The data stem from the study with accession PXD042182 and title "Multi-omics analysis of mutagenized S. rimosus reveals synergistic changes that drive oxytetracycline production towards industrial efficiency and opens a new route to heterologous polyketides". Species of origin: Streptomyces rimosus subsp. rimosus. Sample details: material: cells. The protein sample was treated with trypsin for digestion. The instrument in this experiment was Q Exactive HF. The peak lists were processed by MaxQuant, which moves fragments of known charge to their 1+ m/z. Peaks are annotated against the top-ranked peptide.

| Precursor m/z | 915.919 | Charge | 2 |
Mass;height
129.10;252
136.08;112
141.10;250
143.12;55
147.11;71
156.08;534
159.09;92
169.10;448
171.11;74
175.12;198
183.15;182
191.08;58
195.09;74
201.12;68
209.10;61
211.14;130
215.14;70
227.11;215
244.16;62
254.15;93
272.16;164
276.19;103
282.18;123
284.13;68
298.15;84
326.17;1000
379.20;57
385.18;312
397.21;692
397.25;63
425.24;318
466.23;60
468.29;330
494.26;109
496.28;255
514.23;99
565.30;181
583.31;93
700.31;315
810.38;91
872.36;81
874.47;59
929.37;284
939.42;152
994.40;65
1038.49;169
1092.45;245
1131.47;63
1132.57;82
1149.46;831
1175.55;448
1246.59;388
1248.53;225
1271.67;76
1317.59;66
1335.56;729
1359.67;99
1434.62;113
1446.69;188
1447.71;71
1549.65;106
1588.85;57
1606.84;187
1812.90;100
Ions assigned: 136.08 imm Y, 141.10 a2, 156.08 y1, 159.09 imm W, 169.10 b2, 183.15 internal-PL-28, 209.10 y2-18, 211.14 internal-PL, 227.11 y2, 282.18 b3, 298.15 y3, 326.17 internal-PLD, 379.20 b4-18, 385.18 y4, 397.21 b4, 425.24 internal-PLDV, 468.29 a5, 496.28 b5, 514.23 y5, 565.30 b6-18, 583.31 b6, 700.31 y6, 872.36 y8, 929.37 y9, 1092.45 y10, 1149.46 y11, 1248.53 y12, 1335.56 y13, 1434.62 y14, 1549.65 y15
Peptide candidates:
* APLDVSVGYGGDWESAAH [secure]
PTMs: none; Intensity explained: 68%; Bond coverage: 15 of 17; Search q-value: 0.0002; Observed mass: 1829.823 Da